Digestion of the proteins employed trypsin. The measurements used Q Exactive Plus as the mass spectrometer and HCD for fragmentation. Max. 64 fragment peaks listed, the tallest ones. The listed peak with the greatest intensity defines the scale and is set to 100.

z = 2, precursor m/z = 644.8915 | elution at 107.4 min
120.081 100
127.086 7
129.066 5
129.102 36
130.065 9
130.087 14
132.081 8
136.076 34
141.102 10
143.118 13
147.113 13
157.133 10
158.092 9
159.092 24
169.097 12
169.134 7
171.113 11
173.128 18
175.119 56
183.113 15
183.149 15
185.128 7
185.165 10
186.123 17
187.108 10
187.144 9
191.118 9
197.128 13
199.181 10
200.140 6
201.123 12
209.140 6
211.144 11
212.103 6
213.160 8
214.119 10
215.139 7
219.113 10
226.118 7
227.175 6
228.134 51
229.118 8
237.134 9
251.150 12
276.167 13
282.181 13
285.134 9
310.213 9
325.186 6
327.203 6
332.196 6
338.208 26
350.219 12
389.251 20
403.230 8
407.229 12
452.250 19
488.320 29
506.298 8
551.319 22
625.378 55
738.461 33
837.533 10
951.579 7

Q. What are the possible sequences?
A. (-17.03)-QLLNVLHVITR
Reliability: 99%

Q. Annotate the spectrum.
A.
y1-NH3 158.092
y1 175.119
a2 197.128
y2 276.167
a3 310.213
internal LNV 327.203
b3 338.208
internal VLH 350.219
y3 389.251
b4 452.250
y4 488.320
b5 551.319
y5 625.378
y6 738.461
y7 837.533
y8 951.579

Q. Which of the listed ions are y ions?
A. y1, y2, y3, y4, y5, y6, y7 and y8.

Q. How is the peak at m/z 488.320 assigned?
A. It is y4 at m/z 488.320: the last 4 residues (VITR), charge 1+.